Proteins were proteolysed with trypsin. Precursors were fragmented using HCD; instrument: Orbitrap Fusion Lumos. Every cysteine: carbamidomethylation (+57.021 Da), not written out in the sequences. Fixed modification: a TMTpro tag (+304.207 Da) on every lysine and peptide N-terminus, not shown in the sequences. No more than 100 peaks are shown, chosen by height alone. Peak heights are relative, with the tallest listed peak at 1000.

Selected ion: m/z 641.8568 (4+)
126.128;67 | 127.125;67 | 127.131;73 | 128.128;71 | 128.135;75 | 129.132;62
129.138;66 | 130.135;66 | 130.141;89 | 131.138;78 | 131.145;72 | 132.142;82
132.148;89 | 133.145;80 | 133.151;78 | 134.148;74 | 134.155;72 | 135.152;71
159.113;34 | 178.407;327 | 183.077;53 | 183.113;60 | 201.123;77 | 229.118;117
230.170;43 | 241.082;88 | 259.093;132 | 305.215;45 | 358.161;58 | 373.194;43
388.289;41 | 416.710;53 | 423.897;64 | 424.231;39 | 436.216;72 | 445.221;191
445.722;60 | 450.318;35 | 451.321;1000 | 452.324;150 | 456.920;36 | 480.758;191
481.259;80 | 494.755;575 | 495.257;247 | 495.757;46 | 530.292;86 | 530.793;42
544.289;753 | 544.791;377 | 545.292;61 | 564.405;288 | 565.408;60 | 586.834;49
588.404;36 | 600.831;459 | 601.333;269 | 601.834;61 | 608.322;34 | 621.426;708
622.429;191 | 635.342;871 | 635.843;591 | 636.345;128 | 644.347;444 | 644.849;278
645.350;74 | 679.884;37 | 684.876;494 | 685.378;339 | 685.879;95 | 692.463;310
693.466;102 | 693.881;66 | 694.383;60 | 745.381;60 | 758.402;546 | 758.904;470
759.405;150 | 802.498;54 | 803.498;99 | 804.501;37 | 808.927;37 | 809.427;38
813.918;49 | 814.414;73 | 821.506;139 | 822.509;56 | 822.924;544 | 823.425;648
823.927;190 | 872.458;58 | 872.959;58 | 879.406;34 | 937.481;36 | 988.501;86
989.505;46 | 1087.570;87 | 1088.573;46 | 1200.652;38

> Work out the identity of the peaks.
y1 +K at 451.321, y2 +L at 564.405, y3 +G at 621.426, y4 +A at 692.463, y5 +E at 821.506, b3 +ESS at 608.322, b4 +H at 745.381, b4++ at 373.194, b5++ +S at 416.710, b6++ +G at 445.221, b7 +V at 988.501, b7++ at 494.755, b8 +V at 1087.570, b8++ at 544.289, b9 +L at 1200.652, b9++ at 600.831, b10++ +S at 644.347, b11++ +V at 693.881, b12++ +E at 758.402, b13++ +E at 822.924, b14++ +V at 872.458, y5-H2O at 803.498, b6-H2O++ at 436.216, b10-H2O++ at 635.342, b11-H2O++ at 684.876, b13-H2O++ at 813.918, internal-LS-H2O at 183.113, internal-LS at 201.123, internal-VE at 229.118, internal-EE-H2O at 241.082, internal-EE at 259.093, internal-VEE at 358.161, cleaved tag at 305.215, tag reporter at 126.128, tag reporter at 127.125, tag reporter at 127.131, tag reporter at 128.128, tag reporter at 128.135, tag reporter at 129.132, tag reporter at 129.138, tag reporter at 130.135, tag reporter at 130.141, tag reporter at 131.138, tag reporter at 131.145, tag reporter at 132.142, tag reporter at 132.148, tag reporter at 133.145, tag reporter at 133.151, tag reporter at 134.148, tag reporter at 134.155, tag reporter at 135.152, b6++ isotope at 445.722, y1 isotope at 452.324, b7++ isotope at 495.257, b7++ 2nd isotope at 495.757, b8++ isotope at 544.791, b8++ 2nd isotope at 545.292, y2 isotope at 565.408, b9++ isotope at 601.333, b9++ 2nd isotope at 601.834, y3 isotope at 622.429, b10-H2O++ isotope at 635.843, b10-H2O++ 2nd isotope at 636.345, b10++ isotope at 644.849, b10++ 2nd isotope at 645.350, b11-H2O++ isotope at 685.378, b11-H2O++ 2nd isotope at 685.879, y4 isotope at 693.466, b11++ isotope at 694.383, b12++ isotope at 758.904, b12++ 2nd isotope at 759.405, y5-H2O isotope at 804.501, b13-H2O++ isotope at 814.414, y5 isotope at 822.509, b13++ isotope at 823.425, b13++ 2nd isotope at 823.927, b14++ isotope at 872.959, b7 isotope at 989.505, b8 isotope at 1088.573

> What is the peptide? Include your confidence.
1. ESSHSGVVLSVEEVEAGLK 99%